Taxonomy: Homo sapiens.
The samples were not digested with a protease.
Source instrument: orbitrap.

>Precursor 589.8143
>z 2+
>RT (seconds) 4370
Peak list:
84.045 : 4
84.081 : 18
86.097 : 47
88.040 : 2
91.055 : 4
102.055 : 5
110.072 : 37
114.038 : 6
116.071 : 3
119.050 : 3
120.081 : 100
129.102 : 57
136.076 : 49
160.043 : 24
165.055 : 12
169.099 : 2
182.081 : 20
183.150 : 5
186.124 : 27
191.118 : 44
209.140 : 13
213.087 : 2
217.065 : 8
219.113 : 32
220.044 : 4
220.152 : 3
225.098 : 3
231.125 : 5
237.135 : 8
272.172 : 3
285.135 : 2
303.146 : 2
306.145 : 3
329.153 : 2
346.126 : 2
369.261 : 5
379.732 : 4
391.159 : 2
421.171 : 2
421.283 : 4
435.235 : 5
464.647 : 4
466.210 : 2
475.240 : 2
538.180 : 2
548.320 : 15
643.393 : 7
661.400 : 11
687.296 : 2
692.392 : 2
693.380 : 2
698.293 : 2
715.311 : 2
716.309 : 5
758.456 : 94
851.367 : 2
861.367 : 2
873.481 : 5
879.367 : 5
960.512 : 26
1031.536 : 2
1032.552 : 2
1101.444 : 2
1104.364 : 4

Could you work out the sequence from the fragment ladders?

Charge 2+ and m/z 589.8143 put the neutral mass of the precursor at 1177.614 Da.

Series: y; read from: C-terminus; start: water plus a proton (19.018):
y1 116.071: +97.053 = P
y2 272.172: +156.101 = R
y3 435.235: +163.063 = Y
y4 548.320: +113.085 = L/I
y5 661.400: +113.080 = L/I
y6 758.456: +97.056 = P
y7 873.481: +115.025 = D
y8 960.512: +87.031 = S
Mass difference, last y ion to MH+: 218.11 = perhaps A + F (order unknown)

We read the b series from the N-terminus, starting from a proton (1.007):
b2 219.113: +218.106 = perhaps A + F (order unknown)
b3 306.145: +87.032 = S
b4 421.171: +115.026 = D

From these steps alone: <218.106>SDPLLYRP. L is written for L/I.

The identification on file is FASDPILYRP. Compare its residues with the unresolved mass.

FA weighs 218.106, for the gap of 218.106.
Calculated mass 1177.613 Da; observed 1177.614 Da.

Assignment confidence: 0.99
Marked peaks: 86.097 imm L/I, 88.040 imm D, 116.071 y1, 120.081 imm F, 136.076 imm Y, 191.118 a2, 213.087 internal DP, 219.113 b2, 272.172 y2, 306.145 b3, 379.732 y6²⁺, 421.171 b4, 435.235 y3, 548.320 y4, 643.393 internal PILYR, 661.400 y5, 758.456 y6, 873.481 y7, 960.512 y8